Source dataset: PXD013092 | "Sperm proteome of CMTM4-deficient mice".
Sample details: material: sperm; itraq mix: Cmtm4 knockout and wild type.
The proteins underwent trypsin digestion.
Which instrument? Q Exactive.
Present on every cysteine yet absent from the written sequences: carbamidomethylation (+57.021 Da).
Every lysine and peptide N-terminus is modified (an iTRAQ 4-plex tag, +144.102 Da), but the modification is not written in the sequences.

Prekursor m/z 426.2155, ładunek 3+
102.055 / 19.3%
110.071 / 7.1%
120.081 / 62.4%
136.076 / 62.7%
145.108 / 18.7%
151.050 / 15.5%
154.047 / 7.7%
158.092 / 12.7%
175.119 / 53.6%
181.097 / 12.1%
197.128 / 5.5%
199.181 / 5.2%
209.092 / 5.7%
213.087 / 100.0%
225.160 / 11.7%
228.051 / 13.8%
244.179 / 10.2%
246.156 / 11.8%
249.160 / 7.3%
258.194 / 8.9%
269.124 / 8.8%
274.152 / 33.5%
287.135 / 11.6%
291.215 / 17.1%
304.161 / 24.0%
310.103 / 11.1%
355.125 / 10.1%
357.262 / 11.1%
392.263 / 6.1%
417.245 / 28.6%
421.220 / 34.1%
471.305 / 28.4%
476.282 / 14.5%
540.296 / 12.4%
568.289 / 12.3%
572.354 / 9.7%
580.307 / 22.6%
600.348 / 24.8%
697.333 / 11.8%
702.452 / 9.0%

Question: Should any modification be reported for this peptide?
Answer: No.

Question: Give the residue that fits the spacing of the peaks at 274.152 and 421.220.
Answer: Gap of 147.068 observed, consistent with residue mass 147.068 for phenylalanine (F).

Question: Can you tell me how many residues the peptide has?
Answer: Its length is 8 residues.

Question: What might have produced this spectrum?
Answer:
#1 EFFEYIER [near certain]

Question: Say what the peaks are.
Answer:
  102.055 immonium E
  120.081 immonium F
  136.076 immonium Y
  145.108 intact tag
  158.092 y1-NH3
  175.119 y1
  246.156 a1
  274.152 b1
  287.135 y2-NH3
  304.161 y2
  417.245 y3
  421.220 b2
  540.296 a3
  568.289 b3
  580.307 y4
  697.333 b4

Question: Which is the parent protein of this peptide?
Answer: Dynein, axonemal, heavy chain 10 (Dnah10, D3YYQ8), residues 932 to 939.

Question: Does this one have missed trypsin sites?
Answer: None.